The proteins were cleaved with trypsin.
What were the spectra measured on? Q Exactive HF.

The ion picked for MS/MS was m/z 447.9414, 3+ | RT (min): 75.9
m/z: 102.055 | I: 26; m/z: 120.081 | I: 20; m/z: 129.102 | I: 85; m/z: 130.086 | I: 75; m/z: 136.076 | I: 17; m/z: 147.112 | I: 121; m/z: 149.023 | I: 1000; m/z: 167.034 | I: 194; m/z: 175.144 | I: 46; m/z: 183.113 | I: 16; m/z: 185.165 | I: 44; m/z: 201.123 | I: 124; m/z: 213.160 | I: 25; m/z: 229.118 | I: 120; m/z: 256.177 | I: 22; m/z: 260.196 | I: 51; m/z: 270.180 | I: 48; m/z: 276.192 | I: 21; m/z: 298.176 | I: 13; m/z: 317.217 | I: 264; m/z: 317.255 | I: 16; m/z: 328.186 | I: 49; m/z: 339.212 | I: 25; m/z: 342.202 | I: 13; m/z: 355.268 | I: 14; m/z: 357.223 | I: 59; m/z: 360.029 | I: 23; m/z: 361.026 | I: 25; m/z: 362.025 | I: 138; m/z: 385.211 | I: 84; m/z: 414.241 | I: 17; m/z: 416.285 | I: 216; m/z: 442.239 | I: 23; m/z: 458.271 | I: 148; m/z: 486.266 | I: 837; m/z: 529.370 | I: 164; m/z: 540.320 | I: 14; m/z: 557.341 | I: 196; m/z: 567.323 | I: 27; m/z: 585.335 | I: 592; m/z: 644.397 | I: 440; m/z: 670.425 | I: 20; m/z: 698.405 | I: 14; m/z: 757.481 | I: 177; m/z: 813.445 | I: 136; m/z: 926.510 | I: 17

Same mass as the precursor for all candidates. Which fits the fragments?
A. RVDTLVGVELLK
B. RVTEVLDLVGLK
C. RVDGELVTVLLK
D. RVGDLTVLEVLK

B, which is RVTEVLDLVGLK. Compare the matched b and y ions: 5 for A, 12 for B, 4 for C and 3 for D.

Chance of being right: 0.99
Peak identities:
  147.112 y1 +K
  260.196 y2 +L
  317.217 y3 +G
  416.285 y4 +V
  529.370 y5 +L
  644.397 y6 +D
  757.481 y7 +L
  256.177 b2 +RV
  357.223 b3 +T
  486.266 b4 +E
  585.335 b5 +V
  813.445 b7 +LD
  129.102 y1-18
  130.086 y1-17
  120.081 b2-17(2+)
  339.212 b3-18
  567.323 b5-18
  458.271 a4
  557.341 a5
  183.113 int(VT-18)
  185.165 int(VL-28)
  201.123 int(VT)
  213.160 int(VL)
  229.118 int(EV)
  270.180 int(LVG)
  328.186 int(VLD)
  342.202 int(EVL)
  385.211 int(DLVG)
  102.055 imm(E)